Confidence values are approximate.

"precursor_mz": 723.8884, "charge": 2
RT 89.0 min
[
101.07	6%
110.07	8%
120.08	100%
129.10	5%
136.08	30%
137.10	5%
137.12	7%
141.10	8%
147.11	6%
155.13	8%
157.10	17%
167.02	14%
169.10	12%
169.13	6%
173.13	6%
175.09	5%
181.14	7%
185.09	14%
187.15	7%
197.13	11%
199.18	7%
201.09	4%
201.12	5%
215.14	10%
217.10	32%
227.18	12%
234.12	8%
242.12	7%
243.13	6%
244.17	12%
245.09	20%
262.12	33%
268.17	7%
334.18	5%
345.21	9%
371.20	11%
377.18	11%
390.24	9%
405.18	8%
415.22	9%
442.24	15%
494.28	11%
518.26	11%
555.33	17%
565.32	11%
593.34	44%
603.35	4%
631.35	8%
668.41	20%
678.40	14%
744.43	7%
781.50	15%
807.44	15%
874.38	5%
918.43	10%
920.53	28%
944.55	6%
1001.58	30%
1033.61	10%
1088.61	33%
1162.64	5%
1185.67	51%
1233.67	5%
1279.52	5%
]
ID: FNPSGYLLLASEK(+8.01) (90%)
Elemental formula: C61[13C]6H103N13[15N]2O20 | Bonds covered: 10 of 12 | Neutral mass: 1445.762 Da | Residues whose order the peaks leave open: F1-N2, S11-E12
Assignments: immonium F 120.08, immonium Y 136.08, y1-H2O 137.12, y1 155.13, PS-CO internal 157.10, PS internal 185.09, LL-CO internal 199.18, LL internal 227.18, a2 234.12, PSG internal 242.12, b2-NH3 245.09, b2 262.12, GYL internal 334.18, y3 371.20, YLL internal 390.24, PSGY internal 405.18, y4 442.24, PSGYL internal 518.26, y5 555.33, y11^2+ 593.34, y6 668.41, y7 781.50, y8 944.55, y9 1001.58, y10 1088.61, y11 1185.67

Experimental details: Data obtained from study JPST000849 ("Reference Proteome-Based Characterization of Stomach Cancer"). Organism(s): Homo sapiens. Digested with trypsin. Measured on Q Exactive (HCD).